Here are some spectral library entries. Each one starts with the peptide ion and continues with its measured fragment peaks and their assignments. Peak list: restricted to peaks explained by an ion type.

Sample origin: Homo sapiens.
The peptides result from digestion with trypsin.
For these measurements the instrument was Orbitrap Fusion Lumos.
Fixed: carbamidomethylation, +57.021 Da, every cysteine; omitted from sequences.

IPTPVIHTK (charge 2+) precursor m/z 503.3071
• 694.4240 → 1.000 = y6+
• 347.7153 → 0.376 = y6++
• 795.4699 → 0.332 = y7+
• 446.7665 → 0.256 = y8++
• 147.1123 → 0.251 = y1+
• 129.1019 → 0.232 = y1-H2O+
• 892.5223 → 0.196 = y8+
• 211.1437 → 0.154 = b2+
• 183.1487 → 0.152 = a2+
• 385.2182 → 0.151 = y3+
• 498.3050 → 0.129 = y4+
• 130.0856 → 0.110 = y1-NH3+
• 389.2367 → 0.087 = y7-H2O++
• 312.1923 → 0.073 = b3+
• 110.0708 → 0.072 = H immonium
• 248.1598 → 0.072 = y2+
• 437.7617 → 0.071 = y8-H2O++
Assignment confidence: very high, 99%

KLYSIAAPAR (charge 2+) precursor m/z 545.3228
• 848.4597 → 1.000 = y8+
• 685.3978 → 0.481 = y7+
• 961.5436 → 0.452 = y9+
• 485.2828 → 0.367 = y5+
• 598.3673 → 0.159 = y6+
• 175.1183 → 0.157 = y1+
• 414.2455 → 0.100 = y4+
• 242.1861 → 0.092 = b2+
• 343.2083 → 0.078 = y3+
• 405.2490 → 0.074 = b3+
• 136.0750 → 0.073 = Y immonium
• 224.1751 → 0.071 = b2-H2O+
• 326.1812 → 0.062 = y3-NH3+
• 387.2368 → 0.061 = b3-H2O+
Assignment confidence: very high, 99%